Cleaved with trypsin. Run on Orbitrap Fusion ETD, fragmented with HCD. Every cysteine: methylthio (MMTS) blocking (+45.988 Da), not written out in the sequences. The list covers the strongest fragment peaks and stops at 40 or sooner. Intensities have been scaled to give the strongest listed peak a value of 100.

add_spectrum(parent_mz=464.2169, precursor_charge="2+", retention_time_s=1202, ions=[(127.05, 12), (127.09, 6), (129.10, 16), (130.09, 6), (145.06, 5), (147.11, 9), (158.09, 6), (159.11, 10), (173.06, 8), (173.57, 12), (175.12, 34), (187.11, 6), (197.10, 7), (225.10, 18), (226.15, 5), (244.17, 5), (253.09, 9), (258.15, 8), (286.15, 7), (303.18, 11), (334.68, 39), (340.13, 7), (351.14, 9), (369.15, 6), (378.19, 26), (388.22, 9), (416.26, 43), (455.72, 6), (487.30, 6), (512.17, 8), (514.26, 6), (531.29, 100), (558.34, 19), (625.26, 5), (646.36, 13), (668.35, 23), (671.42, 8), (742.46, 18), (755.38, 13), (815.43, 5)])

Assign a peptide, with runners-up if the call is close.
* GDSHDLQR | 99%

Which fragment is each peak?
  531.29 y(4)
  416.26 y(3)
  334.68 y(5)^2+
  175.12 y(1)
  378.19 y(6)^2+
  668.35 y(5)
  225.10 int(SH)
  755.38 y(6)
  303.18 y(2)
  253.09 int(HD)
  512.17 b(5)
  173.06 b(2)
  286.15 y(2)-17
  340.13 int(DSH)
  197.10 int(SH-28)
  158.09 y(1)-17
  514.26 y(4)-17
  145.06 a(2)
  625.26 b(6)

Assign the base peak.
It is y(4) at m/z 531.29: the last 4 residues (DLQR), charge 1+.